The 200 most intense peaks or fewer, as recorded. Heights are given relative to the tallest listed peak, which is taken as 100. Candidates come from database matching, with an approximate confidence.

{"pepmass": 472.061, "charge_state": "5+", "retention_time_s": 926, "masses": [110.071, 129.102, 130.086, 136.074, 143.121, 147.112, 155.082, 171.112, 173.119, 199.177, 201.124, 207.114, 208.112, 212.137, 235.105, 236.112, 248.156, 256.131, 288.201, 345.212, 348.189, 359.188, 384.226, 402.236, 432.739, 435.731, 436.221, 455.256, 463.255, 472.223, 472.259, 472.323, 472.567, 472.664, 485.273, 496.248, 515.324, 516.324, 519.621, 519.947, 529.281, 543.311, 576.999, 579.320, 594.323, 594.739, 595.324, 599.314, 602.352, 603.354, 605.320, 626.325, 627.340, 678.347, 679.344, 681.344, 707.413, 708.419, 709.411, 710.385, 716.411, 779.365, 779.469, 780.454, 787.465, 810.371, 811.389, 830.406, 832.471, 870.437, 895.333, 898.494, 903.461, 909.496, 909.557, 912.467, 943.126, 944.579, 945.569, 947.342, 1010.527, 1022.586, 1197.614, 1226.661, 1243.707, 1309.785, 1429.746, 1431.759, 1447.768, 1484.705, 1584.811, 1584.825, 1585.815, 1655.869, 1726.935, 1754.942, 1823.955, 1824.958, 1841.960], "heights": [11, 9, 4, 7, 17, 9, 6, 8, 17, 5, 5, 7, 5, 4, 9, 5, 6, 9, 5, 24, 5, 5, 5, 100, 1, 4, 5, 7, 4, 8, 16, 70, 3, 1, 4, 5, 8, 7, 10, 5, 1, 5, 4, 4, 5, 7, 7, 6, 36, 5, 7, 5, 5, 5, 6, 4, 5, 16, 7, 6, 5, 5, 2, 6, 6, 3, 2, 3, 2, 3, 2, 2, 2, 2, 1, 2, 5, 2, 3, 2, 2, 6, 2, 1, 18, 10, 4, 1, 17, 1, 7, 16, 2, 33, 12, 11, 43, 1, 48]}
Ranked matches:
1. LRENNKDLVDHIHAVSIGPTK: almost certain, 99%
Chemical formula: C102H170N32O32 | Theoretical neutral mass: 2355.2659 Da | Share of listed intensity explained: 53% | Bond coverage: 12 of 20 | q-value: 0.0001
Assigned peaks: {"147.112": "y1", "248.156": "y2", "345.212": "y3", "402.236": "y4", "515.324": "y5", "602.352": "y6", "455.256": "y9^2", "1022.586": "y10", "870.437": "b7", "435.731": "b7^2", "1197.614": "b10", "599.314": "b10^2", "1447.768": "b12", "1584.825": "b13", "1655.869": "b14", "1754.942": "b15", "1841.960": "b16", "129.102": "y1-18", "130.086": "y1-17", "384.226": "y4-18", "496.248": "b4-17", "1429.746": "b12-18", "1823.955": "b16-18", "912.467": "b16-18^2", "1726.935": "a15", "155.082": "GP internal", "171.112": "AV internal", "201.124": "SI internal", "256.131": "GPT internal", "110.071": "imm H", "603.354": "y6 M+1", "1585.815": "b13 M+1", "1824.958": "b16-18 M+1"}

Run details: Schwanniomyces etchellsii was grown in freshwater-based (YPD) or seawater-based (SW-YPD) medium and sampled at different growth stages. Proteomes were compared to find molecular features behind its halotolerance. Recorded for this sample: organism: Schwanniomyces etchellsii; strain: CECT 11406; material: yeast cells. Proteolytic enzyme: trypsin. Recorded on TripleTOF 6600+.